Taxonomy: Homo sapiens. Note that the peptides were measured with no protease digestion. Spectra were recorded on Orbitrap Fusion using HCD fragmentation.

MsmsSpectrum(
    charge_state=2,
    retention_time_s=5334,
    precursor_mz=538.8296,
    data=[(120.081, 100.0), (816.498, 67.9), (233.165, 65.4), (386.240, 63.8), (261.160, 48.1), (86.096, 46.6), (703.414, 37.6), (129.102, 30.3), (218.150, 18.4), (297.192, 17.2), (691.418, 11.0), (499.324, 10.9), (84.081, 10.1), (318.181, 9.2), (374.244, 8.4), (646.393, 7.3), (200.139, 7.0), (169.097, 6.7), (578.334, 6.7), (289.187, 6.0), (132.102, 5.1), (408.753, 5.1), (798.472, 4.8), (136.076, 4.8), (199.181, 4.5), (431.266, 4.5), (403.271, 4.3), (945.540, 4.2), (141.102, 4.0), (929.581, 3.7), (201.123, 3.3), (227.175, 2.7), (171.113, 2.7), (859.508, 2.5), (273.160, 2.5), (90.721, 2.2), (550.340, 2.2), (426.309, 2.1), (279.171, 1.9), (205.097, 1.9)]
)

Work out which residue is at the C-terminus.
A, that is, alanine.

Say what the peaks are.
y2+ (218.150) | y3+ (289.187) | y4+ (386.240) | y5+ (499.324) | y6+ (646.393) | y7+ (703.414) | y8+ (816.498) | y8++ (408.753) | y9+ (929.581) | b2+ (261.160) | b3+ (374.244) | b4+ (431.266) | b5+ (578.334) | b6+ (691.418) | b8+ (859.508) | y2-H2O+ (200.139) | y2-NH3+ (201.123) | a2+ (233.165) | a4+ (403.271) | a5+ (550.340) | PA-CO internal (141.102) | PA internal (169.097) | LG internal (171.113) | LL-CO internal (199.181) | GF internal (205.097) | LL internal (227.175) | PAK internal (297.192) | LGF internal (318.181) | imm(K-NH3) (84.081) | imm(L/I) (86.096) | imm(F) (120.081)

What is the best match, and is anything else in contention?
  FLLGFIPAKA (firm)

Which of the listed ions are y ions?
y2, y3, y4, y5, y6, y7, y8 and y9.

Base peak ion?
The ion observed at m/z 120.081 is imm(F). It represents the immonium ion of phenylalanine.

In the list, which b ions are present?
b2, b3, b4, b5, b6 and b8.